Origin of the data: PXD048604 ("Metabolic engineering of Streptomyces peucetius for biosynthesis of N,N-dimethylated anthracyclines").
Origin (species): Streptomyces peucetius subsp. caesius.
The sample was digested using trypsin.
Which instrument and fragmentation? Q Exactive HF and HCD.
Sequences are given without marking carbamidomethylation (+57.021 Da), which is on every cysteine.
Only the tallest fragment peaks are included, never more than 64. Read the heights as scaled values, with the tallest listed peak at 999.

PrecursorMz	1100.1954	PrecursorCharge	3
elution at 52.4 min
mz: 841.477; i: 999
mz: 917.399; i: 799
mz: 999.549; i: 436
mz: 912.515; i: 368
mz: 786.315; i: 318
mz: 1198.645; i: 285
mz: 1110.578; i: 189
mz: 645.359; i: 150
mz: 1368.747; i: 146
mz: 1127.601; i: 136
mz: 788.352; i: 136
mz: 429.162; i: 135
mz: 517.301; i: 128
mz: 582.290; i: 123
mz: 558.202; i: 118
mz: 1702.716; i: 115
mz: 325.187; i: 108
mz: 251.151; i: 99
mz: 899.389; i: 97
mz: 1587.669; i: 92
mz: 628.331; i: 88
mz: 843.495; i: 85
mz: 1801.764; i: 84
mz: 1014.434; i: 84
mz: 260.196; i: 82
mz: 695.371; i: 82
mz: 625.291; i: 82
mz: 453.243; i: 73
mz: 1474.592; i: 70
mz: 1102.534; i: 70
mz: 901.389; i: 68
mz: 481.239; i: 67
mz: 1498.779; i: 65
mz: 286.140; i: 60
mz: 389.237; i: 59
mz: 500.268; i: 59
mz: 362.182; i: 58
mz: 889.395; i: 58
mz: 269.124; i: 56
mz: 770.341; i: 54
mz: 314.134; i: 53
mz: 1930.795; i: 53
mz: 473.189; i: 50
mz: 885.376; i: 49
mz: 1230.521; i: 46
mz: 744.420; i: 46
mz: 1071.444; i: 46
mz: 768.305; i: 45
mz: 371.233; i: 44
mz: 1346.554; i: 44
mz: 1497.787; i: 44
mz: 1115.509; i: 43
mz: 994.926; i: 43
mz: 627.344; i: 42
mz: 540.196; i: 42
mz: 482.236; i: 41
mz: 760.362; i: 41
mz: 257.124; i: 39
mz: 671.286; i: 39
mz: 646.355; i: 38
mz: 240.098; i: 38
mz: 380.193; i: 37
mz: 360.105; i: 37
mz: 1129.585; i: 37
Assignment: HLETGSYEPTDDELDVEGLAQSAPVQQELK [99%]
Elemental formula: C141H220N36O55; Theoretical neutral mass: 3297.5525 Da; Backbone bonds with an ion: 24 of 29; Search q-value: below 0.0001; Neutral mass: 3297.564 Da
Fragment assignments: 260.196 (y2) | 389.237 (y3) | 517.301 (y4) | 645.359 (y5) | 744.420 (y6) | 841.477 (y7) | 912.515 (y8) | 999.549 (y9) | 500.268 (y9^2) | 1127.601 (y10) | 1198.645 (y11) | 1368.747 (y13) | 1497.787 (y14) | 251.151 (b2) | 380.193 (b3) | 481.239 (b4) | 625.291 (b6) | 788.352 (b7) | 917.399 (b8) | 1014.434 (b9) | 1115.509 (b10) | 1230.521 (b11) | 1474.592 (b13) | 1587.669 (b14) | 1702.716 (b15) | 1801.764 (b16) | 901.389 (b16^2) | 1930.795 (b17) | 371.233 (y3-H2O) | 627.344 (y5-H2O) | 628.331 (y5-NH3) | 1110.578 (y10-NH3) | 362.182 (b3-H2O) | 770.341 (b7-H2O) | 899.389 (b8-H2O) | 453.243 (a4) | 760.362 (a7) | 257.124 (internal QQ) | 286.140 (internal VEG) | 314.134 (internal PTD) | 325.187 (internal PVQ) | 360.105 (internal DDE) | 429.162 (internal PTDD) | 473.189 (internal DDEL) | 558.202 (internal PTDDE) | 582.290 (internal PVQQE) | 671.286 (internal PTDDEL) | 695.371 (internal PVQQEL) | 1498.779 (y14+i)